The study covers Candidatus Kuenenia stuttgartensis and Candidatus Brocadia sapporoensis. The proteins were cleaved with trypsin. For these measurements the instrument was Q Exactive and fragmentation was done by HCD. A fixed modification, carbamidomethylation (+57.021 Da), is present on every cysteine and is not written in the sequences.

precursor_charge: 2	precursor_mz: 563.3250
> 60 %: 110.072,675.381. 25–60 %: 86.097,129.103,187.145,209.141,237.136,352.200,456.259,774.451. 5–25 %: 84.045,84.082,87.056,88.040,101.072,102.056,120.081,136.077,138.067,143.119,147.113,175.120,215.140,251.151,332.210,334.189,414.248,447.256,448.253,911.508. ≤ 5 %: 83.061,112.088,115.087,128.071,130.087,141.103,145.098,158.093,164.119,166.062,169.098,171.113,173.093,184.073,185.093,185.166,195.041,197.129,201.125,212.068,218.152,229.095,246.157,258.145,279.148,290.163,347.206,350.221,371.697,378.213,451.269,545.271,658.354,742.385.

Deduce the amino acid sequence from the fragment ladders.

Charge 2+ and m/z 563.3250 put the neutral mass of the precursor at 1124.635 Da.

Series: y; read from: C-terminus; start: water plus a proton (19.018):
y1 175.120: +156.102 = R
y2 246.157: +71.037 = A
y3 347.206: +101.049 = T
y4 448.253: +101.047 = T
y6 675.381: +227.128 = a gap that fits A + R, or L/I + N, or Q + V (order open)
y7 774.451: +99.070 = V
y8 911.508: +137.057 = H
Interval from the last y ion to the full peptide (MH+): 214.13 = a gap that fits L/I + T (order open)

Beginning at a proton (1.007), read the b ions from the N-terminus:
b2 215.140: +214.133 = a gap that fits L/I + T (order open)
b3 352.200: +137.060 = H
b4 451.269: +99.069 = V

Together the steps give [gap 214.133]HV[gap 227.128]TTAR, with each open stretch written as its mass.

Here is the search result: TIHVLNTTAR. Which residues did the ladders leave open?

214.133 = TI (calculated 214.132)
227.128 = LN (calculated 227.127)
The peptide's calculated mass is 1124.630 Da.

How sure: 0.99
Explained peaks:
- 86.10: immonium L/I
- 87.06: immonium N
- 110.07: immonium H
- 112.09: immonium R-NH3
- 145.10: int. TA-CO
- 158.09: y1-NH3
- 173.09: int. TA
- 175.12: y1
- 187.15: a2
- 197.13: b2-H2O
- 209.14: int. HV-CO
- 215.14: b2
- 237.14: int. HV
- 246.16: y2
- 251.15: int. IH
- 334.19: b3-H2O
- 347.21: y3
- 350.22: int. IHV
- 352.20: b3
- 447.26: y8-H2O 2+
- 448.25: y4
- 451.27: b4
- 456.26: y8 2+
- 545.27: y5-NH3
- 658.35: y6-NH3
- 675.38: y6
- 774.45: y7
- 911.51: y8